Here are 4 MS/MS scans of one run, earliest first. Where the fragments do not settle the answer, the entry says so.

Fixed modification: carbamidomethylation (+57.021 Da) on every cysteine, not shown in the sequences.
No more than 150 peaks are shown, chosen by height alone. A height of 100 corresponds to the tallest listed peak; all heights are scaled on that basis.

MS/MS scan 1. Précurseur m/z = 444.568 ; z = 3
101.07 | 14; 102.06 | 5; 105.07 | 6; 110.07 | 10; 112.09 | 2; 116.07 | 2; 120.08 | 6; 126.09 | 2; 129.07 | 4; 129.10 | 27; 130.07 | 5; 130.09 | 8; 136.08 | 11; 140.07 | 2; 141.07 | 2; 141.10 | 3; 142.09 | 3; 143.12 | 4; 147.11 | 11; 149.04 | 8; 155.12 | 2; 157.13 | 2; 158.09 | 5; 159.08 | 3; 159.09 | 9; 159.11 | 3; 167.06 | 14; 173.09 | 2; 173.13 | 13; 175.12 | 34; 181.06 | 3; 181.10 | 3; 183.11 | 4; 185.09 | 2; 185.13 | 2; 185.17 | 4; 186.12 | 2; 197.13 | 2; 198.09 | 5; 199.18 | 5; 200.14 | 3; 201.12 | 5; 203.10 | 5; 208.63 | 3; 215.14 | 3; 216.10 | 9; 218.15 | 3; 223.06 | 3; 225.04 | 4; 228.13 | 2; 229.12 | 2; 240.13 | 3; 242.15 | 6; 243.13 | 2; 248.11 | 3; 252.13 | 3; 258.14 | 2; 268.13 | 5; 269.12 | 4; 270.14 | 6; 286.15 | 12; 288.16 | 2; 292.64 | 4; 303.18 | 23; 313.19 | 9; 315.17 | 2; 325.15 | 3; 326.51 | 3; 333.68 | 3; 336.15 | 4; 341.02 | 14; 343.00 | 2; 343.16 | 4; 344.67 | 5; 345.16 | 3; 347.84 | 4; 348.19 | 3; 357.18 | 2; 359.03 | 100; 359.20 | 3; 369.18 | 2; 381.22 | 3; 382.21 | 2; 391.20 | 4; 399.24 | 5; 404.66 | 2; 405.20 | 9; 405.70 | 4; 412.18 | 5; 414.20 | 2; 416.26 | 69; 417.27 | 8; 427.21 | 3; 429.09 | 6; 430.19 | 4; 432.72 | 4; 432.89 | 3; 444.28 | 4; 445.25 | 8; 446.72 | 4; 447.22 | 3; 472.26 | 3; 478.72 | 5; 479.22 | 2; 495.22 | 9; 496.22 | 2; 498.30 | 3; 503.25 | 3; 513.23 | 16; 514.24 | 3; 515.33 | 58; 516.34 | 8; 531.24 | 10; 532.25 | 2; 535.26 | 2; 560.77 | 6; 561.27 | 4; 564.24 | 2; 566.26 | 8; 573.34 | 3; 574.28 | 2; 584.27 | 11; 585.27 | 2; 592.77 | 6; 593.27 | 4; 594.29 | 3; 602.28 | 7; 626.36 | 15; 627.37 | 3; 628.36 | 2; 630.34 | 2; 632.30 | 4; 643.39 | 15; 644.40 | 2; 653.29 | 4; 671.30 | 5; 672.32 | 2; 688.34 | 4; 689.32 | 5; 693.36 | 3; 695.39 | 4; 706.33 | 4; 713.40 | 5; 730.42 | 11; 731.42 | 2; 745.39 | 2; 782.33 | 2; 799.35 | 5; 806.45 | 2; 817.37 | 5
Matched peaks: 175.12: y1 | 303.18: y2 | 416.26: y3 | 208.63: y3^2+ | 515.33: y4 | 643.39: y5 | 730.42: y6 | 343.16: b3 | 430.19: b4 | 531.24: b5 | 602.28: b6 | 689.32: b7 | 345.16: b7^2+ | 817.37: b8 | 158.09: y1-NH3 | 286.15: y2-NH3 | 399.24: y3-NH3 | 498.30: y4-NH3 | 626.36: y5-NH3 | 713.40: y6-NH3 | 268.13: b2-H2O | 325.15: b3-H2O | 412.18: b4-H2O | 513.23: b5-H2O | 584.27: b6-H2O | 292.64: b6-H2O^2+ | 671.30: b7-H2O | 336.15: b7-H2O^2+ | 799.35: b8-H2O | 258.14: a2 | 315.17: a3 | 574.28: a6 | 141.07: internal AS-H2O | 159.08: internal AS | 173.09: internal TA | 186.12: internal KG | 198.09: internal SQ-H2O | 200.14: internal QV-CO | 216.10: internal SQ | 228.13: internal QV | 242.15: internal LQ | 101.07: Imm-Q | 102.06: Imm-E | 112.09: Imm-R-NH3 | 417.27: y3 iso1 | 514.24: b5-H2O iso1 | 532.25: b5 iso1 | 585.27: b6-H2O iso1 | 627.37: y5-NH3 iso1 | 644.40: y5 iso1 | 731.42: y6 iso1
Suggested sequence: [+27.9949]-EKGSTASQVLQR [good, 90%]

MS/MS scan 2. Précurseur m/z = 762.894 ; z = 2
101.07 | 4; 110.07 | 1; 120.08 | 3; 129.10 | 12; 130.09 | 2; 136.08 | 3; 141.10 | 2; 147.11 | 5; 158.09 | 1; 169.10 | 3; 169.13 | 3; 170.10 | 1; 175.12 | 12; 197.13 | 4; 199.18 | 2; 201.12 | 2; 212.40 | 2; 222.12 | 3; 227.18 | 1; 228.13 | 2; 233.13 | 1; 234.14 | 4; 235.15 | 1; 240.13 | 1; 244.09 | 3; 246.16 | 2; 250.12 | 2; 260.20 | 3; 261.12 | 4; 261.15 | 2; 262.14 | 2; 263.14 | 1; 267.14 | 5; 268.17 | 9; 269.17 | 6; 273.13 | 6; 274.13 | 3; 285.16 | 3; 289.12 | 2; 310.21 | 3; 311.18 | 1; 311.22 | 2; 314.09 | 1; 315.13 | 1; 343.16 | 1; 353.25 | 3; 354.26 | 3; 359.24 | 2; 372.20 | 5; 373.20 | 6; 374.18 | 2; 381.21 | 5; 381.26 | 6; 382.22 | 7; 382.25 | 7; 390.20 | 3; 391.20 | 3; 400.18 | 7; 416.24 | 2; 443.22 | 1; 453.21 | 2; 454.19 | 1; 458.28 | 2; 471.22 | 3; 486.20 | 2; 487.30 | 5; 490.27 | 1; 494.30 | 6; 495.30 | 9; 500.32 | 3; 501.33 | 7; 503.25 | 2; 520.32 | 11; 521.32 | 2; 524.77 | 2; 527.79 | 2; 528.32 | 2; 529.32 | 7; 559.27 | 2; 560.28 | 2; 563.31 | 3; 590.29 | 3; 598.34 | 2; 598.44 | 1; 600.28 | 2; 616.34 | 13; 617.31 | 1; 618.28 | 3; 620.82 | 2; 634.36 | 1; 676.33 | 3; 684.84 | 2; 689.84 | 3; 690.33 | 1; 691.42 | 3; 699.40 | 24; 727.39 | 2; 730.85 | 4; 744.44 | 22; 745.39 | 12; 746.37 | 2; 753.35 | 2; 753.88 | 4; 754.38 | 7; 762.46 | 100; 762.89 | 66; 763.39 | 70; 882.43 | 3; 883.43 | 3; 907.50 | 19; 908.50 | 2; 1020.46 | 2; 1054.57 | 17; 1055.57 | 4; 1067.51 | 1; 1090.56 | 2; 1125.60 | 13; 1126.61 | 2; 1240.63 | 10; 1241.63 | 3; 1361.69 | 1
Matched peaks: 175.12: y1 | 246.16: y2 | 359.24: y3 | 487.30: y4 | 616.34: y5 | 744.44: y6 | 907.50: y7 | 1054.57: y8 | 527.79: y8^2+ | 1125.60: y9 | 563.31: y9^2+ | 1240.63: y10 | 620.82: y10^2+ | 684.84: y11^2+ | 285.16: b2 | 400.18: b3 | 471.22: b4 | 618.28: b5 | 158.09: y1-NH3 | 598.34: y5-H2O | 676.33: y11-NH3^2+ | 267.14: b2-H2O | 453.21: b4-H2O | 454.19: b4-NH3 | 600.28: b5-H2O | 129.10: a1 | 443.22: a4 | 590.29: a5 | 753.88: precursor-H2O^2+ | 754.38: precursor-NH3^2+ | 762.89: precursor^2+ | 244.09: internal QD | 315.13: internal QDA | 101.07: Imm-Q | 120.08: Imm-F | 136.08: Imm-Y | 763.39: precursor^2+ iso1 | 908.50: y7 iso1 | 1055.57: y8 iso1 | 1126.61: y9 iso1 | 1241.63: y10 iso1
Suggested sequence: K[+27.9949]QDAFYKEQLAR [fair, 65%] or [+27.9949]-KQDAFYKEQLAR [speculative, 10%] or anything else [speculative, 25%]
Localization is not certain.

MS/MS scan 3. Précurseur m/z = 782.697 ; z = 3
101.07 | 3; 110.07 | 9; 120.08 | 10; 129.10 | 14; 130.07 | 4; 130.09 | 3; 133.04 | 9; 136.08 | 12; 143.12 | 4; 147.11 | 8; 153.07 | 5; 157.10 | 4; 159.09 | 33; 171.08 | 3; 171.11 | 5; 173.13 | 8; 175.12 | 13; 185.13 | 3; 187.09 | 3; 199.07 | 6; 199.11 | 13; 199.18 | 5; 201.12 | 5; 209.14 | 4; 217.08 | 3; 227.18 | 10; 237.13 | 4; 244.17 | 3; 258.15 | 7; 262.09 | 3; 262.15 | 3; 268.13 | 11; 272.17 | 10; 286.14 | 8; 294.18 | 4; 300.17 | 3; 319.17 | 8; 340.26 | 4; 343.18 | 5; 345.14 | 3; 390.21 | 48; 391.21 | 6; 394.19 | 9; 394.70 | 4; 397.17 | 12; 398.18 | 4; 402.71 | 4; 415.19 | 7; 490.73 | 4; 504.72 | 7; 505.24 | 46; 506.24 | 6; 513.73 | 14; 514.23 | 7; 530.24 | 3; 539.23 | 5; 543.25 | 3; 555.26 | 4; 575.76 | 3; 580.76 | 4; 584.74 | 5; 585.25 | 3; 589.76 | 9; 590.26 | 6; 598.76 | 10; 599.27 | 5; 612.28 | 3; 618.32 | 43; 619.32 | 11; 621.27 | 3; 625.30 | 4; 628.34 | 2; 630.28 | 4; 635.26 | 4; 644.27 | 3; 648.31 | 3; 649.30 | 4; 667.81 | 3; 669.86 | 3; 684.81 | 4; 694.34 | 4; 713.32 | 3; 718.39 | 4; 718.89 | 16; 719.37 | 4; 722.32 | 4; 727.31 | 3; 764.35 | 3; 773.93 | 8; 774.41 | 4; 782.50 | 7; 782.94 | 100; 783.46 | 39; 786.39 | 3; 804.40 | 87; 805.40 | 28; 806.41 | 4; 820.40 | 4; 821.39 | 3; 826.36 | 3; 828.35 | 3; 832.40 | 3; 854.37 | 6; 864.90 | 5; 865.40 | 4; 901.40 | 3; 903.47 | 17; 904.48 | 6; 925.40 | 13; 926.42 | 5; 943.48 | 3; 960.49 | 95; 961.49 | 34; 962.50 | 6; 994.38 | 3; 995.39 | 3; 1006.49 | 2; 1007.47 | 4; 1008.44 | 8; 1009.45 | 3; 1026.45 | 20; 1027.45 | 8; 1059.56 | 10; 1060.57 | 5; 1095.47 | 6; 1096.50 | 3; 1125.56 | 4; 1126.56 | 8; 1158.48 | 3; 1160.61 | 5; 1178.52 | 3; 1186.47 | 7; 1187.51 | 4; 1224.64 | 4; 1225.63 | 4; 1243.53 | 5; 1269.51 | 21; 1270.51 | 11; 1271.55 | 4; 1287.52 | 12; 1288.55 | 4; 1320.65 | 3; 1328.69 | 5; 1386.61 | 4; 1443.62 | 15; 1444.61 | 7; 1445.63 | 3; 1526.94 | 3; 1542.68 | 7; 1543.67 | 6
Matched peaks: 175.12: y1 | 262.15: y2 | 319.17: y3 | 390.21: y4 | 505.24: y5 | 618.32: y6 | 804.40: y7 | 402.71: y7^2+ | 903.47: y8 | 960.49: y9 | 1059.56: y10 | 1160.61: y11 | 1320.65: y12 | 199.11: b2 | 286.14: b3 | 415.19: b4 | 543.25: b5 | 630.28: b6 | 854.37: b8 | 925.40: b9 | 1026.45: b10 | 513.73: b10^2+ | 1186.47: b11 | 1287.52: b12 | 644.27: b12^2+ | 1386.61: b13 | 1443.62: b14 | 722.32: b14^2+ | 1542.68: b15 | 864.90: b16^2+ | 786.39: y7-H2O | 394.19: y7-NH3^2+ | 943.48: y9-NH3 | 268.13: b3-H2O | 397.17: b4-H2O | 1008.44: b10-H2O | 504.72: b10-H2O^2+ | 584.74: b11-H2O^2+ | 1269.51: b12-H2O | 635.26: b12-H2O^2+ | 684.81: b13-H2O^2+ | 713.32: b14-H2O^2+ | 171.11: a2 | 258.15: a3 | 826.36: a8 | 1158.48: a11 | 129.10: internal VG-CO | 157.10: internal VG | 173.13: internal TV-CO | 199.07: internal SE-H2O | 201.12: internal TV | 217.08: internal SE | 262.09: internal TC | 343.18: internal GVW | 345.14: internal SEQ | 101.07: Imm-Q | 110.07: Imm-H | 133.04: Imm-C(cam) | 159.09: Imm-W | 391.21: y4 iso1 | 398.18: b4-H2O iso1 | 506.24: y5 iso1 | 514.23: b10^2+ iso1 | 585.25: b11-H2O^2+ iso1 | 619.32: y6 iso1 | 805.40: y7 iso1 | 865.40: b16^2+ iso1 | 904.48: y8 iso1 | 961.49: y9 iso1 | 962.50: y9 iso2 | 1009.45: b10-H2O iso1 | 1027.45: b10 iso1 | 1270.51: b12-H2O iso1 | 1444.61: b14 iso1 | 1543.67: b15 iso1
Suggested sequence: [+27.9949]-VASEQSSHATCTVGVWIDAGSR [fair, 75%] or VAS[+27.9949]EQSSHATCTVGVWIDAGSR [speculative, 10%] or anything else [speculative, 15%]
Localization is not certain.

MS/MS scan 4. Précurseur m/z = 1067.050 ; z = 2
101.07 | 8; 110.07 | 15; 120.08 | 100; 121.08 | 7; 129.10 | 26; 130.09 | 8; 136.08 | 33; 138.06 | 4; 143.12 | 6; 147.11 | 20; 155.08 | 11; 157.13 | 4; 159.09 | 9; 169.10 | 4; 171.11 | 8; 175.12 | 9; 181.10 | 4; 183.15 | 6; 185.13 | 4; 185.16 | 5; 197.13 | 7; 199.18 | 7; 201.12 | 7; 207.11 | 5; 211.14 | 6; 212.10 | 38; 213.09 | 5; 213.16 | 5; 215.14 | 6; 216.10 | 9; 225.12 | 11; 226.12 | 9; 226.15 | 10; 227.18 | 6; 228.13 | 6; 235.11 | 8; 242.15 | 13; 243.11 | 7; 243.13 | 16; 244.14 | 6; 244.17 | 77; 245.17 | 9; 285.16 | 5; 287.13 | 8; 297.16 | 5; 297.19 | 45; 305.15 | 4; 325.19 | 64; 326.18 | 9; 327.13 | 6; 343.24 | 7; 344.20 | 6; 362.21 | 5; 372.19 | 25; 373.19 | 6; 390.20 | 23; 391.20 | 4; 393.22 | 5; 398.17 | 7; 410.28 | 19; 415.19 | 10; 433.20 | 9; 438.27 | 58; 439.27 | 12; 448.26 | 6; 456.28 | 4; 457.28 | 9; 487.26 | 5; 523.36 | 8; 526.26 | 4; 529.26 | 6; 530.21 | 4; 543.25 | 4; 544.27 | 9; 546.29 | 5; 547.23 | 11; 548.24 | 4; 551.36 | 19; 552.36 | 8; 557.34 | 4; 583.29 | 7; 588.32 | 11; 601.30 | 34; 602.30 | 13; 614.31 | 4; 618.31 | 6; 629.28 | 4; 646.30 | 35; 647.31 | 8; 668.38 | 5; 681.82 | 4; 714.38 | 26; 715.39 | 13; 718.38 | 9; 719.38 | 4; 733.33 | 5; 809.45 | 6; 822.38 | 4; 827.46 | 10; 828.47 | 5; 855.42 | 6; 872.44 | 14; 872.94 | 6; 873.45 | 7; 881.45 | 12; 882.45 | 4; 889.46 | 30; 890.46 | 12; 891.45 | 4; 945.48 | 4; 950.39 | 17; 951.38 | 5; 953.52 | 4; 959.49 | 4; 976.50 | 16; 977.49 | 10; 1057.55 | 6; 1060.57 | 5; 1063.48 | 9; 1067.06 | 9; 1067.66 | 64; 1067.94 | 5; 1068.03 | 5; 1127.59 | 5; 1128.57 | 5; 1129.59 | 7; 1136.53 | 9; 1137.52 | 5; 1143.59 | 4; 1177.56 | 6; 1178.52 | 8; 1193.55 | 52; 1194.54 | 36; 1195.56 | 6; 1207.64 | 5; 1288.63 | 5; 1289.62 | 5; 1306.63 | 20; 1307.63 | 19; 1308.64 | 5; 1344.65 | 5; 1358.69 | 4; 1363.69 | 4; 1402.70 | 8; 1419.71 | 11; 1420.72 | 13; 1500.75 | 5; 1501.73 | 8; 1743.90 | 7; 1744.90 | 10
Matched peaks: 147.11: y1 | 244.17: y2 | 343.24: y3 | 457.28: y4 | 588.32: y5 | 889.46: y8 | 976.50: y9 | 1136.53: y10 | 1193.55: y11 | 1306.63: y12 | 1419.71: y13 | 1743.90: y17 | 872.44: y17^2+ | 243.13: b2 | 390.20: b3 | 487.26: b4 | 544.27: b5 | 601.30: b6 | 714.38: b7 | 827.46: b8 | 129.10: y1-H2O | 130.09: y1-NH3 | 226.15: y2-H2O | 1288.63: y12-H2O | 1402.70: y13-NH3 | 225.12: b2-H2O | 372.19: b3-H2O | 526.26: b5-H2O | 583.29: b6-H2O | 809.45: b8-H2O | 215.14: a2 | 362.21: a3 | 143.12: internal GL-CO | 155.08: internal PG | 171.11: internal GL | 197.13: internal VP | 199.18: internal LL-CO | 212.10: internal PGG | 227.18: internal LL | 228.13: internal GGL | 325.19: internal PGGL | 438.27: internal PGGLL | 547.23: internal PGFMN | 551.36: internal PGGLLI | 646.30: internal PGFMNV | 120.08: Imm-F | 121.08: Imm-F iso1 | 244.14: b2 iso1 | 245.17: y2 iso1 | 373.19: b3-H2O iso1 | 391.20: b3 iso1 | 439.27: internal PGGLL iso1 | 548.24: internal PGFMN iso1 | 552.36: internal PGGLLI iso1 | 602.30: b6 iso1 | 647.31: internal PGFMNV iso1 | 715.39: b7 iso1 | 872.94: y17^2+ iso1 | 890.46: y8 iso1 | 1194.54: y11 iso1 | 1307.63: y12 iso1 | 1420.72: y13 iso1 | 1744.90: y17 iso1
Suggested sequence: [+27.9949]-LTFPGGLLIGCSPGFMNVPK [tentative, 55%] or LT[+27.9949]FPGGLLIGCSPGFMNVPK [speculative, 30%] or anything else [speculative, 15%]
Localization is not certain.

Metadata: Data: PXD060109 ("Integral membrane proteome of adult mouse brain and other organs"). Sample: Mus musculus. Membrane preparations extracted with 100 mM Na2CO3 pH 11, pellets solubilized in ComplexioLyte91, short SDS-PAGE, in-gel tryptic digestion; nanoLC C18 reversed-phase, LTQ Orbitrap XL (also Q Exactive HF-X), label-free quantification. Sample details: genotype: wild type; material: heart; extract: integral membrane fraction (carbonate-extracted); time: adult. Digestion of the proteins employed trypsin.